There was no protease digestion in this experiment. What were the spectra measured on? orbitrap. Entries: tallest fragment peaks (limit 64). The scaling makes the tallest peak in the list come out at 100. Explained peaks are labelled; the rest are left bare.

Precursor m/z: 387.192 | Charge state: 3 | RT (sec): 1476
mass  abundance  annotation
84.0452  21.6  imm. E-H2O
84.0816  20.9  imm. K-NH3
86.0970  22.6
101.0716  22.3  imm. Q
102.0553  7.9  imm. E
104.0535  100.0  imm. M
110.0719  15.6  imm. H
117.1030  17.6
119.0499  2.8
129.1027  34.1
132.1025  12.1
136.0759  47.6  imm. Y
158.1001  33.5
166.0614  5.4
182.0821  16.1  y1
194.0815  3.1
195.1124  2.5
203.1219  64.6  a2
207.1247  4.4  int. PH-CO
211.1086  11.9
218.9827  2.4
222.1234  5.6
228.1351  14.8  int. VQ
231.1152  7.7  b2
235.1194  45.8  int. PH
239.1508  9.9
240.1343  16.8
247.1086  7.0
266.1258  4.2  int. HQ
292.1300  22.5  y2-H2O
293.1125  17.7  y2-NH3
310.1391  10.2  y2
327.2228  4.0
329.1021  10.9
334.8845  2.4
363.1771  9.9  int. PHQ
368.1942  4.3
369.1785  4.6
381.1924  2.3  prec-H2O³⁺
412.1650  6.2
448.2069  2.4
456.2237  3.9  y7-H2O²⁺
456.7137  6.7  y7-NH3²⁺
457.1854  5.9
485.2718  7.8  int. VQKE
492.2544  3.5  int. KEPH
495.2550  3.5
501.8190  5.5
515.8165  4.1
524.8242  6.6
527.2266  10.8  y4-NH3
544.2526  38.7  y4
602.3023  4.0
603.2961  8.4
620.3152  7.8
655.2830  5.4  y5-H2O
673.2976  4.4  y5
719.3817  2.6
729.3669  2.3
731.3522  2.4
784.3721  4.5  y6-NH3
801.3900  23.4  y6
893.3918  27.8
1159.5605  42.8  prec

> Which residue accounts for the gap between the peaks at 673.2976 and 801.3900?
For a gap of 128.0924, the match is lysine (K), with residue mass 128.0950.

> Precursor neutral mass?
First m/z − 1.00728, then × 3: 1158.554 Da.

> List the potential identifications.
{"MVQKEPHQY": "99%"}

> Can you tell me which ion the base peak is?
m/z 104.0535, ion imm. M, the immonium ion of methionine.

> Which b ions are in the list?
b2.

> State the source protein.
GTP-binding protein GEM (GEM, P55040), residues 32 to 40.

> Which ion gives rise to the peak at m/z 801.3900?
Peak at m/z 801.3900, assigned y6: the last 6 residues (KEPHQY), charge 1+.